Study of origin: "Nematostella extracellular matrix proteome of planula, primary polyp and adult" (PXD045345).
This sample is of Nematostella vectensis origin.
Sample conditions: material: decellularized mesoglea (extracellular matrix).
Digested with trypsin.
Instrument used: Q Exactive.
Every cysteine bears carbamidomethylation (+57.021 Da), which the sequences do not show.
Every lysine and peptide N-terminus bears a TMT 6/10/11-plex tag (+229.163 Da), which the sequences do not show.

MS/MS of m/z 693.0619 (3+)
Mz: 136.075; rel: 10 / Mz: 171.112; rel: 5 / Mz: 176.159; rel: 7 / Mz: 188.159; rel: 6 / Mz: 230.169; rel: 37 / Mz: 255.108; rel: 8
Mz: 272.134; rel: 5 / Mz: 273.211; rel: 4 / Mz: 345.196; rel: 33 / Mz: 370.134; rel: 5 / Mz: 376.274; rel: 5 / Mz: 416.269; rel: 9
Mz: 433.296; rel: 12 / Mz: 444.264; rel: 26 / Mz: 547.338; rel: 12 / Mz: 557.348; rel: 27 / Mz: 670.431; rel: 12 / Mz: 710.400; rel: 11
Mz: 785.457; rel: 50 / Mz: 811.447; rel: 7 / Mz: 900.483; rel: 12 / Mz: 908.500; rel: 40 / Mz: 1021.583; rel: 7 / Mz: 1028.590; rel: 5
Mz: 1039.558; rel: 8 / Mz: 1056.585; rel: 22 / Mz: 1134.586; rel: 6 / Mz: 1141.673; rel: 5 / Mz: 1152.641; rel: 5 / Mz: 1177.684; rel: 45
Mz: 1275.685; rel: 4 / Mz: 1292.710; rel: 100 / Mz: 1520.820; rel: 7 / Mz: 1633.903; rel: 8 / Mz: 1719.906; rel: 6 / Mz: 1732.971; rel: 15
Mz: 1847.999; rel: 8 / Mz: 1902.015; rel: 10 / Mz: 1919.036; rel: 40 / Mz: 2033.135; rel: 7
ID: DVIIDDRLPTYNGK
Match confidence: near certain
PTMs: only the fixed ones; Chemical formula: C87[13C]8H155N21[15N]2O28; Monoisotopic mass: 2076.1621 Da; Mass error: +0.9 ppm; From protein: Uncharacterized protein (NEMVEDRAFT_v1g243450, A7S7W7)
Marked peaks: y9 = 1292.71, b5 = 785.46, y8 = 1177.68, y6 = 908.50, tag ion = 230.17, b1 = 345.20, b3 = 557.35, b2 = 444.26, b7 = 1056.59, y13 = 1732.97, y2 = 433.30, y3 = 547.34, b6 = 900.48, b4 = 670.43, y4 = 710.40, Imm-Y = 136.08, a2 = 416.27, y12 = 1633.90, b7-NH3 = 1039.56, y5 = 811.45, y7 = 1021.58, y11 = 1520.82, a7 = 1028.59, y1 = 376.27, int DR = 272.13, b8-NH3 = 1152.64, y9-NH3 = 1275.69